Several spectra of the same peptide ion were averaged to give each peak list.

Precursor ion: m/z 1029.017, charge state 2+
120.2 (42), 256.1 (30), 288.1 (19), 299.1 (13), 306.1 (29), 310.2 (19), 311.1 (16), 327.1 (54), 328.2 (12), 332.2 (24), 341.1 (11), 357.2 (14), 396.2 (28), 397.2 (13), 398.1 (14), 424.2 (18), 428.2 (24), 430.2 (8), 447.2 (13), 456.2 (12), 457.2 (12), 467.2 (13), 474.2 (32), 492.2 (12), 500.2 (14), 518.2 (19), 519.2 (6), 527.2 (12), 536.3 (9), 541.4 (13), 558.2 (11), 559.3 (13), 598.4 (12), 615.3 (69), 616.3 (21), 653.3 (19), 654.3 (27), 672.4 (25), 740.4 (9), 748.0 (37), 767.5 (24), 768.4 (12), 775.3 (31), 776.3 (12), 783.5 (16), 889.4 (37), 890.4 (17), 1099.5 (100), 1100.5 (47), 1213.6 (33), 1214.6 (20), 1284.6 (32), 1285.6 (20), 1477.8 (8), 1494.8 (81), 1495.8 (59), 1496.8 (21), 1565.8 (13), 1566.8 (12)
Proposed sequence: SVSAFAPIANPINC(cam)PWGQK [confident, 99%]
Modified residues: carbamidomethylation on C14
Calculated monoisotopic mass: 2056.0200 Da
Matched intensity: 65%
Bond coverage: 10 of 18
Stretches of unproven order: S1-F5, P7-I8, P11-I12, G17-K19
Identified fragments: 1099.5 [y9], 1494.8 [y13], 615.3 [y5], 1495.8 [y13 iso1], 327.1 [b4-H2O], 1100.5 [y9 iso1], 120.2 [imm. F], 748.0 [y13 2+], 889.4 [y7], 1213.6 [y10], 474.2 [b5-H2O], 1284.6 [y11], 775.3 [y6], 256.1 [b3-H2O], 332.2 [y3], 616.3 [y5 iso1], 1285.6 [y11 iso1], 1214.6 [y10 iso1], 518.2 [y4], 890.4 [y7 iso1], 783.5 [y14 2+], 500.2 [y4-H2O], 1565.8 [y14], 776.3 [y6 iso1], 1566.8 [y14 iso1], 492.2 [b5], 1477.8 [y13-NH3], 519.2 [y4 iso1]

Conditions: Sample organism: Zea mays. Fragmentation by HCD. Expect fragment mass errors of up to 0.5 m/z.